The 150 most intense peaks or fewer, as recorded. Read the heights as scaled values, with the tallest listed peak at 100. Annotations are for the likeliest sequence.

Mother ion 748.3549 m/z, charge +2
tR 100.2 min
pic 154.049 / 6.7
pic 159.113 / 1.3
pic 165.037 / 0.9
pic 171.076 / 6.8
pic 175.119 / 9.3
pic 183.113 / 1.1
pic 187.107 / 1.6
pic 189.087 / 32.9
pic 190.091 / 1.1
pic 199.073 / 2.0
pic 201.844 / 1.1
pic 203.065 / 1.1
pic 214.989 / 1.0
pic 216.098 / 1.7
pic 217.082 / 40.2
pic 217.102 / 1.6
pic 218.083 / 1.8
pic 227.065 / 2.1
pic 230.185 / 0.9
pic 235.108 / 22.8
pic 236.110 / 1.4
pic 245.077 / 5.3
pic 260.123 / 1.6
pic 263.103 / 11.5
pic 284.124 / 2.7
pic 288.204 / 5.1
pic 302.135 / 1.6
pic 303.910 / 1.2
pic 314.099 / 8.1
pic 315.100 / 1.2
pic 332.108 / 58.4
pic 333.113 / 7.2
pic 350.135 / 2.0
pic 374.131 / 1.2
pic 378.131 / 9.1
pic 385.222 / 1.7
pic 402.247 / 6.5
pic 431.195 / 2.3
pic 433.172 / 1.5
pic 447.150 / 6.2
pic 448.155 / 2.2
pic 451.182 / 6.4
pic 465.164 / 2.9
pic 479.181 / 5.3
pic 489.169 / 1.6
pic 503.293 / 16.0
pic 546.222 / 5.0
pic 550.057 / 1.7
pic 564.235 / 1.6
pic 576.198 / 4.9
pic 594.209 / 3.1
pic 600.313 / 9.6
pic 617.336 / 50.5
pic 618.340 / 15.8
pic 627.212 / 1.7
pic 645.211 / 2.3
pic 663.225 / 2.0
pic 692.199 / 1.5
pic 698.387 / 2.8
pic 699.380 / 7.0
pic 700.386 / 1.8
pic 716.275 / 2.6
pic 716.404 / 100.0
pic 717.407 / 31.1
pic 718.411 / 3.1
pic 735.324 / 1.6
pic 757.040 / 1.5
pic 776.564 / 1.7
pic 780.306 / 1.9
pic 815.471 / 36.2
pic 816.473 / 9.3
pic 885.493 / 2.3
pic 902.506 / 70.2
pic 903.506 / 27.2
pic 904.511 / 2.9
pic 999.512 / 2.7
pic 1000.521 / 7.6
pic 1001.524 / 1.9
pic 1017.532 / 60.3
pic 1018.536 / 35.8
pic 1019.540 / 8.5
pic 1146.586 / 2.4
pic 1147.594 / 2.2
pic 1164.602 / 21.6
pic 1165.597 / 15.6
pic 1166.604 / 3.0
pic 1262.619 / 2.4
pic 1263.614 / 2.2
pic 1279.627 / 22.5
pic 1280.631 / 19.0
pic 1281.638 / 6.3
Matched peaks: y1+ (175.119) | y2+ (288.204) | y3+ (402.247) | y4+ (503.293) | y5+ (617.336) | y6+ (716.404) | y7+ (815.471) | y8+ (902.506) | y9+ (1017.532) | y10+ (1164.602) | y11+ (1279.627) | b2+ (217.082) | b3+ (332.108) | b4+ (479.181) | b5+ (594.209) | b7+ (780.306) | y3-NH3+ (385.222) | y5-NH3+ (600.313) | y6-NH3+ (699.380) | y9-H2O+ (999.512) | y10-H2O+ (1146.586) | b2-H2O+ (199.073) | b3-H2O+ (314.099) | b5-H2O+ (576.198) | b6-H2O+ (663.225) | a2+ (189.087) | a4+ (451.182) | SV-CO internal (159.113) | SV internal (187.107) | DS internal (203.065) | NT internal (216.098) | ED-H2O internal (227.065) | DF-CO internal (235.108) | ED internal (245.077) | DF internal (263.103) | DSV-H2O internal (284.124) | DSV internal (302.135) | FDS internal (350.135) | DFD internal (378.131) | DFDS internal (465.164) | a2+ isotope (190.091) | b2+ isotope (218.083) | DF-CO internal isotope (236.110) | b3-H2O+ isotope (315.100) | b3+ isotope (333.113) | y5+ isotope (618.340) | y6-NH3+ isotope (700.386) | y6+ isotope (717.407) | y6+ 2nd isotope (718.411) | y7+ isotope (816.473) | y8+ isotope (903.506) | y8+ 2nd isotope (904.511) | y9+ isotope (1018.536) | y9+ 2nd isotope (1019.540) | y10-H2O+ isotope (1147.594) | y10+ isotope (1165.597) | y10+ 2nd isotope (1166.604) | y11+ isotope (1280.631) | y11+ 2nd isotope (1281.638)
ID: SEDFDSVVNTNLR
Posterior probability: 0.99
PTMs: none; Elemental formula: C62H98N18O25; Theoretical neutral mass: 1494.6951 Da; Intensity explained: 92%; Cleavages seen: 11 of 12; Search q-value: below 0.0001; Source protein: 3-oxoacyl-[acyl-carrier-protein] reductase (B9G79_09045, A0A1Z3N8A1); Position in protein: 105-117; Order taken from the database: S1-E2

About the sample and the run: Digestion protease: trypsin. Fragmentation: HCD.